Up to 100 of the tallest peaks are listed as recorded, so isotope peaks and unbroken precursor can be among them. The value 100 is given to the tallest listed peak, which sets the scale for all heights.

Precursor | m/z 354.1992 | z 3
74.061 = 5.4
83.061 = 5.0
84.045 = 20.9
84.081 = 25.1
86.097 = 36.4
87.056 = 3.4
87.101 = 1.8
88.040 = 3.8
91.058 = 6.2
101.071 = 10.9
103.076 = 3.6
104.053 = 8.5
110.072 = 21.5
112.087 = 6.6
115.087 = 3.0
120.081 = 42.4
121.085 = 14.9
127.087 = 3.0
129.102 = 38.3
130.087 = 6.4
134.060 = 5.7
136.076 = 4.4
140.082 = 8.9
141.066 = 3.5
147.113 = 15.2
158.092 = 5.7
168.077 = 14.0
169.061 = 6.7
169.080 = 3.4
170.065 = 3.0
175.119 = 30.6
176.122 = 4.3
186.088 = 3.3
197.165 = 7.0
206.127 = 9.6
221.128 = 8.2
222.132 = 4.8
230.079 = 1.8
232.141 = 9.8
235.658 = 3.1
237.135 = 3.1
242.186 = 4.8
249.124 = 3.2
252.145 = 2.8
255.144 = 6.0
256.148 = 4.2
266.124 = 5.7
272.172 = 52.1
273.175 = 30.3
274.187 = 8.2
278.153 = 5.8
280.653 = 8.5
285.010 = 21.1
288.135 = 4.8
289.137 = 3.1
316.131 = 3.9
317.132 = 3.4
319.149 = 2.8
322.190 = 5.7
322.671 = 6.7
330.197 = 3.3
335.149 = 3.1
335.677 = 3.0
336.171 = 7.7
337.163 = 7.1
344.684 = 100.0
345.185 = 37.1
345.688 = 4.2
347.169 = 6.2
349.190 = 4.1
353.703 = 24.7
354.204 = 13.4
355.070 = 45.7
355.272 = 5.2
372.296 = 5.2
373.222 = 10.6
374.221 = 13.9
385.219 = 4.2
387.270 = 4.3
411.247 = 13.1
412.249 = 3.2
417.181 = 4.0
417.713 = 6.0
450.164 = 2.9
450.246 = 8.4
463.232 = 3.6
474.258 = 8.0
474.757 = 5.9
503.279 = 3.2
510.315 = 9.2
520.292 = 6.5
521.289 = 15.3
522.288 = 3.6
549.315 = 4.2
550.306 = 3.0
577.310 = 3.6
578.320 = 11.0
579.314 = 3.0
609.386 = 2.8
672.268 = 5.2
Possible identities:
- KILQDNAMK [good, 90%]
Modified residues: none
Explained intensity: 19%
Backbone bonds with an ion: 5 of 8
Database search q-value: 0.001
Measured neutral mass: 1059.576 Da
Residues the ladder does not order: K1-I2, L3-D5
Interpreted peaks: 74.061 y1++, 84.045 imm(Q-NH3), 84.081 imm(K-NH3), 86.097 imm(L/I), 87.056 imm(N), 87.101 imm(L/I) M+1, 88.040 imm(D), 101.071 imm(Q), 104.053 imm(M), 129.102 y1-H2O+, 130.087 y1-NH3+, 147.113 y1+, 242.186 b2+, 278.153 y2+, 349.190 y3+, 463.232 y4+

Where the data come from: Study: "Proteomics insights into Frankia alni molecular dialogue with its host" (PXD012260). The analysed material came from Frankia alni ACN14a. Recorded for this sample: strain: ACN14a. Digestion: trypsin. The mass spectrometer was Q Exactive.